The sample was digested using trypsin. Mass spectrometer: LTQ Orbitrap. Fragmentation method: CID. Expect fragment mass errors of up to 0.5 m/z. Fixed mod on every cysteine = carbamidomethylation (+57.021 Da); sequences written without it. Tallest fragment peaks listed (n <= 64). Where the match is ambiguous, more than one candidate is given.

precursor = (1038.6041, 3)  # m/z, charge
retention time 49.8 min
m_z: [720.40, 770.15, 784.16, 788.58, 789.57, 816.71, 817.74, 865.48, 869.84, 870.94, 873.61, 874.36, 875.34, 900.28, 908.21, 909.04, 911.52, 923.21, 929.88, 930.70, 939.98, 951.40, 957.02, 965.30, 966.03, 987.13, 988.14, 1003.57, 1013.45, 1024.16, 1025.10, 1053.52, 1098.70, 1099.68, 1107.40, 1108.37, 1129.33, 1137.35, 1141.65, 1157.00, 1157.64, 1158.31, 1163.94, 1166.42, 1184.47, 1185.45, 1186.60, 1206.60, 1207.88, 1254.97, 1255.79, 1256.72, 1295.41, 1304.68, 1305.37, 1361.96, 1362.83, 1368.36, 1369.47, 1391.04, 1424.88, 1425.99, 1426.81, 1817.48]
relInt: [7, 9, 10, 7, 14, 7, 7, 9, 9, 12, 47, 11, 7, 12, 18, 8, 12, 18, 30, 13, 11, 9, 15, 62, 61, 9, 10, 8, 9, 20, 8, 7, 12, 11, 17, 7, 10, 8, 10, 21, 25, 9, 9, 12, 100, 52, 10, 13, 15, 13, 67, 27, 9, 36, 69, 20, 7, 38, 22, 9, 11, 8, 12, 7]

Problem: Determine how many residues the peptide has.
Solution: Its length is 28 residues.

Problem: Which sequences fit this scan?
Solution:
  YVENPVVVQLKPEHIIAPAIDNLLLSTK (prob. 99%)

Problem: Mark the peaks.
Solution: 784.16 is b7-NH3, 816.71 is b14(2+), 873.61 is b15(2+), 900.28 is b8, 908.21 is y25(3+), 923.21 is y17(2+), 929.88 is b16(2+), 951.40 is y26(3+), 965.30 is b17(2+), 987.13 is y18(2+), 1098.70 is y20-H2O(2+), 1107.40 is y20(2+), 1141.65 is b10, 1157.64 is y21(2+), 1163.94 is b21(2+), 1166.42 is y11-H2O, 1184.47 is y11, 1185.45 is y11 iso1, 1206.60 is y22(2+), 1255.79 is y12, 1256.72 is y12 iso1, 1304.68 is y24(2+), 1361.96 is y25(2+), 1368.36 is y13, 1369.47 is y13 iso1, 1424.88 is b26-H2O(2+)

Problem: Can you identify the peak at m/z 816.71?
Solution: The signal at m/z 816.71 corresponds to b14(2+), namely the first 14 residues (YVENPVVVQLKPEH), charge 2+.

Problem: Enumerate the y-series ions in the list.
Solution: y11, y12, y13, y17, y18, y20, y21, y22, y24, y25 and y26.

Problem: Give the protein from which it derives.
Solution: DEAD-box ATP-dependent RNA helicase CshB (cshB, A0A2T5ILC8), residues 198 to 225.